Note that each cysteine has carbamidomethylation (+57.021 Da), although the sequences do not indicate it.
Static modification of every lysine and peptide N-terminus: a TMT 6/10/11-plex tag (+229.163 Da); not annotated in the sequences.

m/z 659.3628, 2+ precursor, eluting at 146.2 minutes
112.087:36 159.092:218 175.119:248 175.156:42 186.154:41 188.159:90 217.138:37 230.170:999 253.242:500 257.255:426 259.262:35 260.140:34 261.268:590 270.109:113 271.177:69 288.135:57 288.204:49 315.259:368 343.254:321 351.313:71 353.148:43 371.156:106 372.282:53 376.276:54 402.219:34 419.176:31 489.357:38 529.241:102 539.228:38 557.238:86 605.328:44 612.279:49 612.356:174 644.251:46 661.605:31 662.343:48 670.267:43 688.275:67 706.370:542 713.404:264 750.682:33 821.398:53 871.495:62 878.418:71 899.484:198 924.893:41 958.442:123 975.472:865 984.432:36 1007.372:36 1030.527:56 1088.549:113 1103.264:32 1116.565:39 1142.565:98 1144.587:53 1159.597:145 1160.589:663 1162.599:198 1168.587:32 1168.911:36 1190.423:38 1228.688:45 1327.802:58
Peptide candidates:
- LPGDTWMIR, almost certain, 99%
Mods: only the fixed ones
Formula: C57[13C]4H97N14[15N]O15S
Mass error: -0.3 ppm
Intensity explained: 55%
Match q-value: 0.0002
Peak annotations:
112.09  imm R-NH3
159.09  imm W
175.12  y1
230.17  cleaved tag
270.11  int PGD
271.18  y2-NH3
288.20  y2
315.26  a1
343.25  b1
371.16  int PGDT
402.22  y3-NH3
419.18  int TWM
557.24  int PGDTW
605.33  y4
612.36  b4
688.28  int PGDTWM
706.37  y5
713.40  b5
821.40  y6
878.42  y7
899.48  b6
958.44  y8-NH3
975.47  y8
1030.53  b7

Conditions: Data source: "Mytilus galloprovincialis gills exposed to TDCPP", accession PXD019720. The sample analysed here came from Mytilus galloprovincialis. Proteolytic enzyme: trypsin. Instrument for these spectra: LTQ Orbitrap Elite.